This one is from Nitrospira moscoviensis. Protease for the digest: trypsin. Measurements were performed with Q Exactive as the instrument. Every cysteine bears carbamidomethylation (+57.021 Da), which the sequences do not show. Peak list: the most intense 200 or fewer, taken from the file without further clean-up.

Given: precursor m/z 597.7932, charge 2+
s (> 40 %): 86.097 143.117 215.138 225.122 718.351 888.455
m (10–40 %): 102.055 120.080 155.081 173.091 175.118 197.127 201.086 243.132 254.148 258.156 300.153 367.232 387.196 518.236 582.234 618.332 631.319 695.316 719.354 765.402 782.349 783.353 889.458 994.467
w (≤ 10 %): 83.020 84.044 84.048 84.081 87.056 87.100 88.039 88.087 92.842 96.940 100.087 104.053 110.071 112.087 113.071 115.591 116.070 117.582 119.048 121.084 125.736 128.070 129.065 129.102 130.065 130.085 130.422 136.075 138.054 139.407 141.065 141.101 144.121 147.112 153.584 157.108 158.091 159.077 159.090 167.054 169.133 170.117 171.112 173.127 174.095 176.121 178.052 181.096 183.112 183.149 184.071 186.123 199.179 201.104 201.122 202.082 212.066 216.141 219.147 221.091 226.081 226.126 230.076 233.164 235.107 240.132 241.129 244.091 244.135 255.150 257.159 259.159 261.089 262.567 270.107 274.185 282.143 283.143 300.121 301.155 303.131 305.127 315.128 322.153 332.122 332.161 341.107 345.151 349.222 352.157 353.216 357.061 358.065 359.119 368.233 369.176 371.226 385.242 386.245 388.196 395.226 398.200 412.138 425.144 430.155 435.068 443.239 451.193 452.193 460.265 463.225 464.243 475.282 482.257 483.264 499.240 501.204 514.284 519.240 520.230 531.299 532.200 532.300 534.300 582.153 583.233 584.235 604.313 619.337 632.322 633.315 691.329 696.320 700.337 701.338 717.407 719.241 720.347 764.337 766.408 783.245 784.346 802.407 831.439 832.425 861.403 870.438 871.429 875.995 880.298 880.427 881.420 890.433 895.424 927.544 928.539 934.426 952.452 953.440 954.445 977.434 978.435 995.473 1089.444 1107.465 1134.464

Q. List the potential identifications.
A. {"ELGISLMEM(+15.99)R": "near certain, 99%"}

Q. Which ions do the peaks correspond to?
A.
* 84.044 = imm. E-H2O
* 86.097 = imm. L/I
* 87.100 = imm. L/I isotope
* 102.055 = a1
* 104.053 = imm. M
* 112.087 = imm. R-NH3
* 157.108 = y1-H2O
* 158.091 = y1-NH3
* 175.118 = y1
* 176.121 = y1 isotope
* 215.138 = a2
* 216.141 = a2 isotope
* 225.122 = b2-H2O
* 226.126 = b2-H2O isotope
* 243.132 = b2
* 244.135 = b2 isotope
* 258.156 = y2-CH4SO
* 259.159 = y2-CH4SO isotope
* 282.143 = b3-H2O
* 283.143 = b3-H2O isotope
* 300.153 = b3
* 301.155 = b3 isotope
* 305.127 = y2-NH3
* 322.153 = y2
* 332.161 = internal SLM
* 371.226 = internal LGIS
* 387.196 = y3-CH4SO
* 388.196 = y3-CH4SO isotope
* 395.226 = b4-H2O
* 451.193 = y3
* 452.193 = y3 isotope
* 482.257 = b5-H2O
* 483.264 = b5-H2O isotope
* 518.236 = y4-CH4SO
* 519.240 = y4-CH4SO isotope
* 582.234 = y4
* 583.233 = y4 isotope
* 584.235 = y4 2nd isotope
* 631.319 = y5-CH4SO
* 632.322 = y5-CH4SO isotope
* 695.316 = y5
* 696.320 = y5 isotope
* 718.351 = y6-CH4SO
* 719.354 = y6-CH4SO isotope
* 764.337 = y6-H2O
* 782.349 = y6
* 783.353 = y6 isotope
* 888.455 = y8-CH4SO
* 889.458 = y8-CH4SO isotope
* 895.424 = y7
* 952.452 = y8